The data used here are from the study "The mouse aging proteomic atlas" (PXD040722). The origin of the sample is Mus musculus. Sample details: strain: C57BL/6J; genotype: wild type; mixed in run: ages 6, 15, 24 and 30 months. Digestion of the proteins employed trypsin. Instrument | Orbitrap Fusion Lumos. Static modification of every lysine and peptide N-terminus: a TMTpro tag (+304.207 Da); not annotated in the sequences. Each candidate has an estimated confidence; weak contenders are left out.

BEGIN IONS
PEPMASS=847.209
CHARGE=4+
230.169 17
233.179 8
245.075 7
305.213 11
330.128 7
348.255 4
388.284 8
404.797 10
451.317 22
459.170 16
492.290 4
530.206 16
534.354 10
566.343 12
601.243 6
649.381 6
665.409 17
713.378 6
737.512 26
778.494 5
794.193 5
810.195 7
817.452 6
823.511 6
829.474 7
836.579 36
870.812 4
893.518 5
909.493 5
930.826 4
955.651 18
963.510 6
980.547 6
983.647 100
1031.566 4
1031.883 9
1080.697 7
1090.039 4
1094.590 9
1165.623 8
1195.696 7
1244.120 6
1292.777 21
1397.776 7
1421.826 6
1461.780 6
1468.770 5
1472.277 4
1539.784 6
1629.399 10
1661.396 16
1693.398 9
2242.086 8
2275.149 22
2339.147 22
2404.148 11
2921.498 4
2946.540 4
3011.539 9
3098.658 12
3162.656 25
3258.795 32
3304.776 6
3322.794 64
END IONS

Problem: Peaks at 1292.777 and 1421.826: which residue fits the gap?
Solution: The spacing comes out at 129.049. That corresponds to glutamate (E), residue mass 129.043.

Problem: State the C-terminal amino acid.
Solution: Lysine, written K.

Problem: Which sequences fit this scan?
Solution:
* KVFPPDEM(ox)EQVSNKDDM(ox)K, probability 95%

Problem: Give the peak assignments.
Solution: b3+ (983.65), b2+ (836.58), b1+ (737.51), y15-CH4SO+ (2339.15), y1+ (451.32), b6+ (1292.78), a3+ (955.65), whole tag (305.21), y2-CH4SO+ (534.35), p++ (1693.40), y7-CH4SO+ (1397.78), b4+ (1080.70), y3-CH4SO+ (649.38), y7+ (1461.78), y3+ (713.38), b7+ (1421.83)

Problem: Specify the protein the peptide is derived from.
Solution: Mitochondrial carrier homolog 1 (Mtch1, Q791T5), residues 171 to 188.

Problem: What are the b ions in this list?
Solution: b1, b2, b3, b4, b6 and b7.

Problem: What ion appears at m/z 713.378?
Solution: The ion y3+ accounts for m/z 713.378: the last 3 residues (DMK), charge 1+.